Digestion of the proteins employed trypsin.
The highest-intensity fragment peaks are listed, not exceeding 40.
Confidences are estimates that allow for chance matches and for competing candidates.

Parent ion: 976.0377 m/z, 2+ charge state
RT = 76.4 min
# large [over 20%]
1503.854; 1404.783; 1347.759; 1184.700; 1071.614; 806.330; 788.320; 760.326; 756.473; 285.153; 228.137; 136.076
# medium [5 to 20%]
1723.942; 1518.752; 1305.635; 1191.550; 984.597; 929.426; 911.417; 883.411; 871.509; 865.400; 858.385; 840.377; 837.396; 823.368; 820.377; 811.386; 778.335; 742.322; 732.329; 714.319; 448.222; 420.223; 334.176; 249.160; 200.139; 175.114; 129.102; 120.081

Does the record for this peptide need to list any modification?
No, nothing to report.

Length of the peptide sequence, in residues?
17 residues long.

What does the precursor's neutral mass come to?
Applying (m/z − 1.00728) × 2 yields 1950.061 Da.

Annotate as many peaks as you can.
756.473 (y6), 871.509 (y7 +D), 984.597 (y8 +L), 1071.614 (y9 +S), 1184.700 (y10 +L), 1347.759 (y11 +Y), 1404.783 (y12 +G), 1503.854 (y13 +V), 1723.942 (y15 +GY), 228.137 (b2 +NL), 285.153 (b3 +G), 448.222 (b4 +Y), 1305.635 (b12-H2O), 200.139 (a2), 420.223 (a4), 334.176 (internal LGY), 136.076 (Y immonium)

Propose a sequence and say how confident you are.
1. NLGYVGYLSLDQINLLR - 99%